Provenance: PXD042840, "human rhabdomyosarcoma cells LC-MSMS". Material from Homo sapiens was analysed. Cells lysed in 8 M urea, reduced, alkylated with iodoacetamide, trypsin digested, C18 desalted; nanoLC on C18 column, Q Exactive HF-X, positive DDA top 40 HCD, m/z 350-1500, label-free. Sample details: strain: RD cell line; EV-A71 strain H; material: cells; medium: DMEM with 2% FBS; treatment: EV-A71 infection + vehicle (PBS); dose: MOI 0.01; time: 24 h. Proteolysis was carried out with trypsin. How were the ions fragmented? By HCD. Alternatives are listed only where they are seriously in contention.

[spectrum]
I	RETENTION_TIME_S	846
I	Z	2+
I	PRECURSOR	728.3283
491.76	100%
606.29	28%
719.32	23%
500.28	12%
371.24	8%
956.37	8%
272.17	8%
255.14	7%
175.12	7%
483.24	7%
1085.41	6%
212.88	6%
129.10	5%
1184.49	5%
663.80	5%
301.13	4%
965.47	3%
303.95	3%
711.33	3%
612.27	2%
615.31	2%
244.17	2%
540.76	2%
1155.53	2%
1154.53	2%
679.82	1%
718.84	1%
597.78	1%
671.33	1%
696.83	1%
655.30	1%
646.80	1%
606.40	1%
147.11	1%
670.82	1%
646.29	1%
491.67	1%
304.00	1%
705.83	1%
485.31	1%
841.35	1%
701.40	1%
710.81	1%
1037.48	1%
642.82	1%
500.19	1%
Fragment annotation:
175.12,y1
255.14,y2-NH3
272.17,y2
371.24,y3
483.24,y8-NH3++
491.76,y8++
500.28,y4
540.76,y9-NH3++
597.78,y10-NH3++
606.29,y10++
612.27,internal PNRDE
615.31,y5
663.80,y11++
719.32,precursor-H2O++
841.35,b7
956.37,b8
965.47,y8-NH3
1085.41,b9
1184.49,b10
Possible sequences: {"EDNDPNRDEVPR": "very high, 99%"}
Mods: none
Elemental formula: C57H90N20O25
Theoretical neutral mass: 1454.6386 Da
Explained intensity: 83%
Backbone bonds with an ion: 8 of 11
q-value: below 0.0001
Source protein: Uncharacterized protein CXorf49 (CXorf49, A8MYA2)
Position in protein: 395-406
Observed mass: 1454.642 Da
Order not fixed by the main ion series: N3-D4, P5-R7